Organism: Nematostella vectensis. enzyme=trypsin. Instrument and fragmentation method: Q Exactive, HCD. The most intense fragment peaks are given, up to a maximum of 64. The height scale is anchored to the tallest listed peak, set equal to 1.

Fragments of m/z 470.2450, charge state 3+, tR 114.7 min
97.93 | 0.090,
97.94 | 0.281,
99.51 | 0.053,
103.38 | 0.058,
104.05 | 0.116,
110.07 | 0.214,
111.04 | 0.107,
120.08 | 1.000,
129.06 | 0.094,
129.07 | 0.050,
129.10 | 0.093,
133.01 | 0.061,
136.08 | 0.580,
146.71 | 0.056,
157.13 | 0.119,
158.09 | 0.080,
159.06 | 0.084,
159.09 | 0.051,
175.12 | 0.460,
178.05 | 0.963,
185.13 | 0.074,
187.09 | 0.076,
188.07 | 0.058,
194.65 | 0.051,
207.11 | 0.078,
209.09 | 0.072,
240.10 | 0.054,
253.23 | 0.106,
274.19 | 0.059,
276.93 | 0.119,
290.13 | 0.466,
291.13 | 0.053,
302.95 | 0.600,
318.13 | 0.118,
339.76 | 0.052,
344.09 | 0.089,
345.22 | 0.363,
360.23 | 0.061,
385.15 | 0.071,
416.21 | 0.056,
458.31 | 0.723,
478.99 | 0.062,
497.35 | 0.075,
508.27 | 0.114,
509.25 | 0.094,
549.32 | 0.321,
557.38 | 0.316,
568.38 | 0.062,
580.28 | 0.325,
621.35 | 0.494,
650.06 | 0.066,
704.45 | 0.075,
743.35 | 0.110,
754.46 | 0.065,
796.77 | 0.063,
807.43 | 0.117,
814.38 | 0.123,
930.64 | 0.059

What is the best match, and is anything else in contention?
ENGFEQFVLAVR - secure

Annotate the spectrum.
175.12,y1
274.19,y2
345.22,y3
458.31,y4
557.38,y5
704.45,y6
158.09,y1-NH3
360.23,internal FVL
120.08,imm(F)

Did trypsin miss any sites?
None present.